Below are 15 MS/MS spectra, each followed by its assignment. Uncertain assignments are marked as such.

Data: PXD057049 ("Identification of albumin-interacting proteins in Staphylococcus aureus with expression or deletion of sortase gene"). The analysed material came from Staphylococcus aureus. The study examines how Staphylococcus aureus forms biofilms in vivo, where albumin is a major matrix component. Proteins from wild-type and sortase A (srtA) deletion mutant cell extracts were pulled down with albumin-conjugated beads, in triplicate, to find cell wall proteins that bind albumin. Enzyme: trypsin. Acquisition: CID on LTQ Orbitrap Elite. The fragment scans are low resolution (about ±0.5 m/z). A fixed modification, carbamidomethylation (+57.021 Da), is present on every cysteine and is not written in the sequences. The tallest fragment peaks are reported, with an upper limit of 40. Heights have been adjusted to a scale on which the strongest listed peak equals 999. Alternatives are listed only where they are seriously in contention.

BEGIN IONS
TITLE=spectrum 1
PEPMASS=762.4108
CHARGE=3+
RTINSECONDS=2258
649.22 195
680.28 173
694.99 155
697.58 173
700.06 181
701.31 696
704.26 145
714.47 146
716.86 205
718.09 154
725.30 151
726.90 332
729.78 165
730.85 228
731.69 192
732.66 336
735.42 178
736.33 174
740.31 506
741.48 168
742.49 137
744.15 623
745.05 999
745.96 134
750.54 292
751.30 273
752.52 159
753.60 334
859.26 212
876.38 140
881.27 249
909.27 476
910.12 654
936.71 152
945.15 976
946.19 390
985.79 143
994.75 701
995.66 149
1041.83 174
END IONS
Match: AIIVATNDNEAVAIKDMQLAGK, fairly high, 90%
Ion assignments:
y20^3+	701.31
y16^2+	859.26
y17^2+	909.27
y18^2+	945.15
y19^2+	994.75
b20^2+	1041.83

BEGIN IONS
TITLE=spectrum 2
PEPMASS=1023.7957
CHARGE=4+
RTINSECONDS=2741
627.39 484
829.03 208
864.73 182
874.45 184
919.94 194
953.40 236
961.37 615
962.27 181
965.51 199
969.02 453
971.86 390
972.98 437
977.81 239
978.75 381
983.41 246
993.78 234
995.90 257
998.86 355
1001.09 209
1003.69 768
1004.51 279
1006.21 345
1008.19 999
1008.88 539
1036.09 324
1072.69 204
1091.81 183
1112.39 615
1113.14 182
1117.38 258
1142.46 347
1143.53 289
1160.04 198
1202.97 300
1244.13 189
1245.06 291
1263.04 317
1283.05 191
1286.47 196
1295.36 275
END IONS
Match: STDLAKELIKYNQTGM[Oxidation]TLNQVAQIQAGLQYKPQVQR, low, 45% or STDLAKELIKYNQTGM[Oxidation]TLNQVAQLQAGLQYKPQVQR, low, 45%
I/L variants: identical fragment masses.
Ion assignments (first sequence):
y5	627.39
y15^2+	864.73
b9	971.86
y26^3+	998.86
y19^2+	1091.81
y20^2+	1142.46
y9 or y30^3+	1160.04
b11	1263.04
b23^2+	1283.05

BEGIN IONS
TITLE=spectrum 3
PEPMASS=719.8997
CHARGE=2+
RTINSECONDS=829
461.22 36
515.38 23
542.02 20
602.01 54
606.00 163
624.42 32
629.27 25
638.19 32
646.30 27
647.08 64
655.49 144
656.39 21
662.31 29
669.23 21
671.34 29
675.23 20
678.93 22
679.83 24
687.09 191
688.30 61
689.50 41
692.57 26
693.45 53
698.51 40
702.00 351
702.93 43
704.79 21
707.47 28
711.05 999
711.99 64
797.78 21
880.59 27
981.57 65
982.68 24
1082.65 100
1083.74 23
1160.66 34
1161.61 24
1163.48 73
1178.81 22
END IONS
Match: EVKTTQKYTVNK, high, 99%
Ion assignments:
y4	461.22
y9^2+	542.02
y10^2+	606.00
y5	624.42
y11^2+	655.49
prec-H2O^2+	711.05
y7	880.59
y8	981.57
y8 13C	982.68
y9	1082.65
y9 13C	1083.74
b10-H2O	1160.66
b10	1178.81

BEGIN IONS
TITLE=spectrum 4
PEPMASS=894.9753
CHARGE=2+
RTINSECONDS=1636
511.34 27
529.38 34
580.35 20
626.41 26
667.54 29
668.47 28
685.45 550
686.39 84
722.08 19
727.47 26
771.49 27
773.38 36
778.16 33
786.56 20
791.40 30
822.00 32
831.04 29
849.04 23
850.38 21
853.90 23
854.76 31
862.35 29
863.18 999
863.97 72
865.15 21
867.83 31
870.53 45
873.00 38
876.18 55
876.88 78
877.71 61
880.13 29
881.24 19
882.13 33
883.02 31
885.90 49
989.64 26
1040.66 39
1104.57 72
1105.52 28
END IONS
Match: SM[Oxidation]PQALFVVDPRKER, fairly high, 90%
Ion assignments:
b6-H2O	626.41
y5	685.45
y5 13C	686.39
b7-H2O	773.38
b7	791.40
b9	989.64
b10	1104.57
b10 13C	1105.52

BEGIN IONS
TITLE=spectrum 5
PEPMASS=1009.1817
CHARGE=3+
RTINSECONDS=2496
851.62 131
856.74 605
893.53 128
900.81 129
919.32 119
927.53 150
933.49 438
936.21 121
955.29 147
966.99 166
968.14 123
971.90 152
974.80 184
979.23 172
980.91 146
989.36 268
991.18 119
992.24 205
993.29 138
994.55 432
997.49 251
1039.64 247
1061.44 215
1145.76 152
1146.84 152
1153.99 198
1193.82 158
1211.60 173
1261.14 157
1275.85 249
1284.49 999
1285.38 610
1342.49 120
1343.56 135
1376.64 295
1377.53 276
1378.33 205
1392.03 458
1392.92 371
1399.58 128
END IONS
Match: IDTEPYSVHLAGELKNFNIEDHIDKK, fairly high, 90%
Ion assignments:
y22^3+	856.74
y15^2+	900.81
y24^3+	933.49
y16^2+	936.21
y8	997.49
y18^2+	1061.44
y20^2+	1153.99
b21^2+	1193.82
y22^2+	1284.49
y24^2+	1399.58

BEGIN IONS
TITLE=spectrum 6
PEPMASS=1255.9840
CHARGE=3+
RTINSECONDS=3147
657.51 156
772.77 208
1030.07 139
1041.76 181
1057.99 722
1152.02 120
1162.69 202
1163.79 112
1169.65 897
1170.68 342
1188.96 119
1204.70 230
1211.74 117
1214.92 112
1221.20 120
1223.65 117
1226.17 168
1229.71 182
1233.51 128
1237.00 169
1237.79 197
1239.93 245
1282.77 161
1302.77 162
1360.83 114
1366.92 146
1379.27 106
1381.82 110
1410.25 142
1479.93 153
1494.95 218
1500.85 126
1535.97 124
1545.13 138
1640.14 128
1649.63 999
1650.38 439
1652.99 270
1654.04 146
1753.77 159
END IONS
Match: KLNIPIVGIVDTNCDPDEIDYVIPANDDAIRAVK, fairly high, 90%
Ion assignments:
y6	657.51
y28^3+	1030.07
y19^2+	1057.99
b11	1162.69
b11 13C	1163.79
y11	1169.65
y11 13C	1170.68
y12	1282.77
y23^2+	1302.77
y13	1381.82
y27^2+	1494.95
y14	1545.13
y30^2+	1649.63
b15	1652.99
b15 13C	1654.04

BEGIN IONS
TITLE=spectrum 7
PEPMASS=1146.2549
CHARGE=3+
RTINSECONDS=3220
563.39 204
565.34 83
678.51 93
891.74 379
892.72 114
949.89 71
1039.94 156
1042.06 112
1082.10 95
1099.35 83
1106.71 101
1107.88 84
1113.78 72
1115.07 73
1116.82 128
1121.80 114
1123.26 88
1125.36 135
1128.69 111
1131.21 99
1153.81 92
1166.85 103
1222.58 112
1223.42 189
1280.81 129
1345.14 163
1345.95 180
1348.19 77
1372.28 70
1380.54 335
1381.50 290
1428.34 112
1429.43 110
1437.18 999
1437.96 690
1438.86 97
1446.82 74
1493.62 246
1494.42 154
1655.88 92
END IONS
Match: SLNHILAEDIVATYDIPRFDKSPYDGFAIR, fairly high, 90%
Ion assignments:
y5	563.39
b5	565.34
y6 or b6	678.51
y15^2+	891.74
b10	1106.71
b10 13C	1107.88
y19^2+	1116.82
y10	1153.81
y21^2+	1222.58
y23^2+	1345.14
y24^2+ or b24^2+	1380.54
y25^2+	1437.18
y26^2+	1493.62
b15	1655.88

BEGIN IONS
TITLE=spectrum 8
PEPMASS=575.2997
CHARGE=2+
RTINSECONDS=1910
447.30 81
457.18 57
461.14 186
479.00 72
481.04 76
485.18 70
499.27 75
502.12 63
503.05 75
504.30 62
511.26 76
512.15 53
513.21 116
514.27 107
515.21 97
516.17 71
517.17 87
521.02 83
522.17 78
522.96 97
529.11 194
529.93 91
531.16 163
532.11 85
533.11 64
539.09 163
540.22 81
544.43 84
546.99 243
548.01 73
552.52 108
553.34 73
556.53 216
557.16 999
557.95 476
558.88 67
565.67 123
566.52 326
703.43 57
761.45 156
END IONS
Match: NAEKLFNLNS, fairly high, 90%
Ion assignments:
y4	447.30
prec-H2O^2+	566.52
b6	703.43

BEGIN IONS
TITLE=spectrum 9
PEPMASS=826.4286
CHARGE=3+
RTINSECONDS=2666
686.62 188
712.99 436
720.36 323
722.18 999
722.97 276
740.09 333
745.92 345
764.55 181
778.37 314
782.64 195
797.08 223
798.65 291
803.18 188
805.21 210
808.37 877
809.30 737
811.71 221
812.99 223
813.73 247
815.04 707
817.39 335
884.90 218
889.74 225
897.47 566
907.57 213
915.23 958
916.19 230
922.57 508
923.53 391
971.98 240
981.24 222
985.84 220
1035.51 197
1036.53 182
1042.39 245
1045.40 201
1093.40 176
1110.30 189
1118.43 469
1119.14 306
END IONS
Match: EIPYRLNEEINAINGNEITFK, fairly high, 90%
Ion assignments:
b11^2+	686.62
b12^2+	722.18
y19^3+	745.92
b13^2+	778.37
y7	808.37
y8	922.57
b17^2+	985.84
y9	1035.51
b18^2+	1042.39
y19^2+	1118.43

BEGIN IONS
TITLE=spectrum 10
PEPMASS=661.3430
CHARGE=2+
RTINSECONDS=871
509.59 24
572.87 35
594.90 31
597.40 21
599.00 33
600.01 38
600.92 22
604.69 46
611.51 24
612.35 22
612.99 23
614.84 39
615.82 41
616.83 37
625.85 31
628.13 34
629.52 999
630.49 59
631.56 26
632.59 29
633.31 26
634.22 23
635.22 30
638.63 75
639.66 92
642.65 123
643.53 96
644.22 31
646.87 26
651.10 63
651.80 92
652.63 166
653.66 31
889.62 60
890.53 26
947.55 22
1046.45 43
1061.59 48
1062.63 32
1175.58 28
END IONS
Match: IM[Oxidation]GDASTRVVEK, high, 99%
Ion assignments:
prec-H2O^2+	652.63
y8	889.62
y8 13C	890.53
b9	947.55
b10	1046.45
y10	1061.59
y10 13C	1062.63
b11	1175.58

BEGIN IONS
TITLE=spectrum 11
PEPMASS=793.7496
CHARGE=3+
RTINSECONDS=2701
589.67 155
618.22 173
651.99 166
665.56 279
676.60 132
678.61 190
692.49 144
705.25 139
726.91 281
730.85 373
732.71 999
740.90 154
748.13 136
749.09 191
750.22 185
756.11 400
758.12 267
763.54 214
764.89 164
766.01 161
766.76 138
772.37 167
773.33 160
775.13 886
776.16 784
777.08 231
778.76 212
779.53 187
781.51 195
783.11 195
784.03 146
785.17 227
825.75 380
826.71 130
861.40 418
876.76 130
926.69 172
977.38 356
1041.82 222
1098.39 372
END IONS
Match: IALETMAGKGTEIGRSFEELAR, fairly high, 90%
Ion assignments:
y17^3+	618.22
y20^3+ or y13^2+	732.71
y21^3+ or b15-H2O^2+	756.11
b15^2+	764.89
y15^2+	825.75
y16^2+	861.40
y17^2+	926.69
y18^2+	977.38
y19^2+	1041.82
y20^2+	1098.39

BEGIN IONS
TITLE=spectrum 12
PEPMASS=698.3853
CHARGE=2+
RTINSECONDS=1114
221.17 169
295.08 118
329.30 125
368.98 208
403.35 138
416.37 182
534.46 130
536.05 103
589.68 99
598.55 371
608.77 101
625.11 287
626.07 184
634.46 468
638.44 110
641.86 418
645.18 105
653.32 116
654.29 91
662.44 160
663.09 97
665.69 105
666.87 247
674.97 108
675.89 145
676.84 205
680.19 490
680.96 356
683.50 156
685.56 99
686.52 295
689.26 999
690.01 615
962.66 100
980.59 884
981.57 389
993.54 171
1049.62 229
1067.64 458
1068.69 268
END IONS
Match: LSKSPAFFDKQK, high, 99%
Ion assignments:
b3	329.30
y3	403.35
b4	416.37
y9^2+	534.46
y10^2+	598.55
y11^2+	641.86
prec-H2O^2+	689.26
y8	980.59
y8 13C	981.57
b9	993.54
y9-H2O	1049.62
y9	1067.64
y9 13C	1068.69

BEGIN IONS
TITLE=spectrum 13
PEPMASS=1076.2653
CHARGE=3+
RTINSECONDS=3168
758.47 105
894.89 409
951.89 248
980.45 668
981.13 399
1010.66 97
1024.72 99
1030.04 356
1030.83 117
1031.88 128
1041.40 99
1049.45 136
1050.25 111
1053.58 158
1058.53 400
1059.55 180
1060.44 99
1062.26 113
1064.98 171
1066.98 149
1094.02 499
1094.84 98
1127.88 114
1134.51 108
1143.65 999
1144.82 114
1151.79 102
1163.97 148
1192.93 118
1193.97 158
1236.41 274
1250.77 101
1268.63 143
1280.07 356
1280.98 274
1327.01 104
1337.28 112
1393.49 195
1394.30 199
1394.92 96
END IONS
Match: SGAIINLSSVVGAVGNPGQANYVATKAGVIGLTK, fairly high, 90%
Ion assignments:
y8	758.47
y18^2+	894.89
y19^2+	951.89
y20^2+	980.45
y21^2+	1030.04
y11	1058.53
y11 13C	1059.55
y22^2+	1064.98
y23^2+	1094.02
y25^2+	1192.93
y26^2+	1236.41
b14-H2O	1250.77
b14	1268.63
y27^2+	1280.07
y29^2+	1393.49

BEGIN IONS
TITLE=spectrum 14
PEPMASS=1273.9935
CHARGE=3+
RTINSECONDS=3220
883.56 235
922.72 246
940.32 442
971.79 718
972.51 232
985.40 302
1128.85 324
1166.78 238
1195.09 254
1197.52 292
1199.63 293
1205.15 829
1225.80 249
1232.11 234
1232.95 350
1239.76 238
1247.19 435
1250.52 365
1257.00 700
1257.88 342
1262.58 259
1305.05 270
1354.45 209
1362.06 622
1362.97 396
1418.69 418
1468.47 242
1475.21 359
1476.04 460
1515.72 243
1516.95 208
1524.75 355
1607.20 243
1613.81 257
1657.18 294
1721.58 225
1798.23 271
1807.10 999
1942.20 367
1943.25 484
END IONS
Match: AHGNETYVLLNNTSHNIPLGWFNVKDLNVQNLGK, fairly high, 90%
Ion assignments:
b16^2+	883.56
b17^2+	940.32
y17^2+	971.79
b9	985.40
y10	1128.85
b21^2+	1166.78
y21^2+	1197.52
y33^3+	1250.52
y23^2+	1305.05
y24^2+	1362.06
y25^2+	1418.69
b26^2+	1468.47
y26^2+	1475.21
y27^2+ or b27^2+	1524.75
y17	1942.20
y17 13C	1943.25

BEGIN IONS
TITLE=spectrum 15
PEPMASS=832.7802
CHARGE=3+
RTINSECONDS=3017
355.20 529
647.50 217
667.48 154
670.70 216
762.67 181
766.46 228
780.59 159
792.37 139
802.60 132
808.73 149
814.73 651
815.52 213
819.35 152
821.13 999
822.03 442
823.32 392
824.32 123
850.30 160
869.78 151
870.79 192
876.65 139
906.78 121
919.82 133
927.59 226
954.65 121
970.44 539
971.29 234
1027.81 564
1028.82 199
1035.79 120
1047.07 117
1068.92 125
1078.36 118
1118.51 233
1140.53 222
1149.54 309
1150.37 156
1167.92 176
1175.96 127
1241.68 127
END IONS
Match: QAGWDTVSKAIVGGAKFIGNSYVK, fairly high, 90%
Ion assignments:
y19^3+	647.50
y6	667.48
y13^2+	670.70
y15^2+	762.67
y7	780.59
b17-H2O^2+	850.30
b18-H2O^2+	906.78
y18^2+	919.82
y8	927.59
y19^2+	970.44
y20^2+	1027.81
b21-H2O^2+	1035.79
y22^2+	1149.54
b23^2+ or y23-H2O^2+	1175.96